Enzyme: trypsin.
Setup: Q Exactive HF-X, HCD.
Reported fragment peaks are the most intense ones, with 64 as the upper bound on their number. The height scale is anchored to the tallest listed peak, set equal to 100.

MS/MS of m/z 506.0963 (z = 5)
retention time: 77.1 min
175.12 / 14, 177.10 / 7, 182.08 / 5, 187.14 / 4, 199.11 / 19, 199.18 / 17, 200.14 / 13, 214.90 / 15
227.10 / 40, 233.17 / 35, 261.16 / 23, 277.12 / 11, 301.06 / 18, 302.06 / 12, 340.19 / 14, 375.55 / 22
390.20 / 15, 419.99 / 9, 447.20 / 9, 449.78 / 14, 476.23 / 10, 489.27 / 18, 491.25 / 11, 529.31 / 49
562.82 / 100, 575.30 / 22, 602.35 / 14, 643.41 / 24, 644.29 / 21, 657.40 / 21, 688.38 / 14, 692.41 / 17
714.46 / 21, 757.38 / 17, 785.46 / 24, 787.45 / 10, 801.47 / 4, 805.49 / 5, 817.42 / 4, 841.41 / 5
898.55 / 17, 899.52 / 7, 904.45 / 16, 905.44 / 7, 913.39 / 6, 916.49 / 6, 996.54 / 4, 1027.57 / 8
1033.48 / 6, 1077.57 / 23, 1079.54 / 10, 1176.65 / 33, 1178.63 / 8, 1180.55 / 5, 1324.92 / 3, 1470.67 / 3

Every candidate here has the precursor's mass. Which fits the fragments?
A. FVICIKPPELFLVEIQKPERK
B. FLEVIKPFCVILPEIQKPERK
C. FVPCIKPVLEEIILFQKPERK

B
The b and y ions that match come to 7 for A, 13 for B and 5 for C.

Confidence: 0.99
Ions assigned:
- int(PE-CO), 199.11
- int(PE), 227.10
- a2, 233.17
- b2, 261.16
- int(LPE), 340.19
- y9^3+, 375.55
- b3, 390.20
- y7^2+, 449.78
- b4, 489.27
- y4, 529.31
- y9^2+, 562.82
- b5, 602.35
- y5, 657.40
- y6, 785.46
- y7, 898.55
- b9, 1077.57
- b10, 1176.65